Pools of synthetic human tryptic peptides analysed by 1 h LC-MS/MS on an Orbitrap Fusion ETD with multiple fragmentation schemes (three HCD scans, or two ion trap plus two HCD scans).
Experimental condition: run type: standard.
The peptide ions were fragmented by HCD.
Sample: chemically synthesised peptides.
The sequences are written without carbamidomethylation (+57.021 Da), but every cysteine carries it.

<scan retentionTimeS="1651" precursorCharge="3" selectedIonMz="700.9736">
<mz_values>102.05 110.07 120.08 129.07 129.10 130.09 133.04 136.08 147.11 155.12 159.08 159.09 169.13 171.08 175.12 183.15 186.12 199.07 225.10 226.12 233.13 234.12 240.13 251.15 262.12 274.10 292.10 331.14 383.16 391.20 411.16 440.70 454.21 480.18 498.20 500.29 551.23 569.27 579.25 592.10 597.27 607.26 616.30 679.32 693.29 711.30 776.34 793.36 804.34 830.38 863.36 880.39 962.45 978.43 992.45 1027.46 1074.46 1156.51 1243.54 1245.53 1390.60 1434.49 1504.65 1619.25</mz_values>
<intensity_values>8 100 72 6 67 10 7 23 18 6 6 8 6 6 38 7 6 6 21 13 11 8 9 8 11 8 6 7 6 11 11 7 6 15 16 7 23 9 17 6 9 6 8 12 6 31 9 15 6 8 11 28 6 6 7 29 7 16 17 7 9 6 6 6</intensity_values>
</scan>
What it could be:
1. HSDASVNFSEFSNKCSER (99%)
PTMs: only the fixed ones
Formula: C86H129N27O33S
Share of listed intensity explained: 65%
Bonds covered: 14 of 17
Neutral mass: 2099.899 Da
Residues the ladder does not order: H1-S2, D3-A4, S16-E17
Marked peaks: [(102.05, "imm. E"), (110.07, "imm. H"), (120.08, "imm. F"), (133.04, "imm. C(cam)"), (159.08, "AS internal"), (175.12, "y1"), (225.10, "b2"), (234.12, "NF-28 internal"), (262.12, "NF internal"), (391.20, "y3"), (411.16, "b4"), (440.70, "y7^2+"), (480.18, "b5-18"), (498.20, "b5"), (551.23, "y4"), (569.27, "a6"), (579.25, "b6-18"), (597.27, "b6"), (679.32, "y5"), (693.29, "b7-18"), (711.30, "b7"), (776.34, "y6-17"), (793.36, "y6"), (863.36, "y7-17"), (880.39, "y7"), (1027.46, "y8"), (1074.46, "b10"), (1156.51, "y9"), (1243.54, "y10"), (1390.60, "y11"), (1504.65, "y12")]